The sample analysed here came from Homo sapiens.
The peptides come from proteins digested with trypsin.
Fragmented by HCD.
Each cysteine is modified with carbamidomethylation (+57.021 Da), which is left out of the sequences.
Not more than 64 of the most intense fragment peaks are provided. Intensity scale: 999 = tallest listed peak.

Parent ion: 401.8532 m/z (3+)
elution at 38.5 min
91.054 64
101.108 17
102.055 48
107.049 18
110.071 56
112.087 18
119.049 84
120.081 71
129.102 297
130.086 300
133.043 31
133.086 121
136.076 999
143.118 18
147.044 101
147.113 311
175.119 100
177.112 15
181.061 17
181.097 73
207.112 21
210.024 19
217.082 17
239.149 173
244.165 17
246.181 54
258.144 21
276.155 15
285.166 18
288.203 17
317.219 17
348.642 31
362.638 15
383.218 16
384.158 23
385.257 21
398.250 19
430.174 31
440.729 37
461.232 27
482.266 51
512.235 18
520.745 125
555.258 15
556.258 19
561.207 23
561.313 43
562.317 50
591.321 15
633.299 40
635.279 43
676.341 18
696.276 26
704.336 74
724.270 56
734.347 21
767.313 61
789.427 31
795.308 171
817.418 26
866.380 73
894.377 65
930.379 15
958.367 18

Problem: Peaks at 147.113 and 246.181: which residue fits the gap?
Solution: Spacing 99.068 -> valine (V), residue mass 99.068.

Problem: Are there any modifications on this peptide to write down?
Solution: The answer is no.

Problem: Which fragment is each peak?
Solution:
147.113: y1 +K
246.181: y2 +V
317.219: y3 +A
383.218: y6++ +REY
440.729: y7++ +D
520.745: y8++ +C
724.270: b5
362.638: b5++
958.367: b7 +YA
129.102: y1-H2O
130.086: y1-NH3
512.235: y8-NH3++
696.276: a5
930.379: a7
561.207: int CDRE
101.108: imm. K
102.055: imm. E
112.087: imm. R-NH3
133.043: imm. C(cam)
136.076: imm. Y

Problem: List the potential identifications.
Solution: YCDREYAVK - 0.99

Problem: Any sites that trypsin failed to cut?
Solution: Missed after R4; count 1.